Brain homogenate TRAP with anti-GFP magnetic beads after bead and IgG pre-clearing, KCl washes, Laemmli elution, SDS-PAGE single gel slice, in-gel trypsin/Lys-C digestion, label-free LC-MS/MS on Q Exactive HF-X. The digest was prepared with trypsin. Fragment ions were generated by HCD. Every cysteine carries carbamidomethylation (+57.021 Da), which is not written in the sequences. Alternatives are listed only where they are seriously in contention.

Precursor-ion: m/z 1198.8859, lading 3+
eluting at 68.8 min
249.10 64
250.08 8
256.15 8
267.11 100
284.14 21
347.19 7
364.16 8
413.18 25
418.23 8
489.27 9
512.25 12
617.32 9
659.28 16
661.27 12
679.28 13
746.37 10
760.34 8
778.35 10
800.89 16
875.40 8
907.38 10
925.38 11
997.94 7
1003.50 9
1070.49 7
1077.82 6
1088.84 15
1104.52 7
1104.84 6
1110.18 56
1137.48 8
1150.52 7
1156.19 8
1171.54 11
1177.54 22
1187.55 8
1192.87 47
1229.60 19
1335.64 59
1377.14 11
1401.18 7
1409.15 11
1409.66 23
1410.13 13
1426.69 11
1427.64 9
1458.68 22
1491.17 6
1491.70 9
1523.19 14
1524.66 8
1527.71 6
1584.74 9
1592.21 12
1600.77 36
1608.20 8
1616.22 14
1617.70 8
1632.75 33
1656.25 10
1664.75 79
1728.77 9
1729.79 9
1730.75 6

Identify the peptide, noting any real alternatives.
EHPWEVM[Oxidation]PDLYFYRDPEEIEKEEQAAAEK
Conf.: confident

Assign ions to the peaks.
{"249.10": "b2-H2O", "256.15": "int PW-CO", "267.11": "b2", "284.14": "int PW", "347.19": "y3", "364.16": "b3", "413.18": "int PWE", "418.23": "y4", "489.27": "y5", "512.25": "int PWEV", "617.32": "y6", "659.28": "int PWEVM[Oxidation]", "661.27": "b5-H2O", "679.28": "b5", "746.37": "y7", "760.34": "b6-H2O", "778.35": "b6", "800.89": "y14++", "875.40": "y8", "907.38": "b7-H2O", "925.38": "b7", "997.94": "b15++", "1003.50": "y9", "1110.18": "y27+++", "1177.54": "p-CH4SO+++", "1192.87": "p-H2O+++", "1229.60": "y20++", "1335.64": "y22++", "1409.15": "y23++", "1409.66": "y23++ isotope", "1426.69": "y24-CH4SO++", "1458.68": "y24++", "1523.19": "y25++", "1600.77": "y14", "1616.22": "y26++", "1656.25": "y27-NH3++"}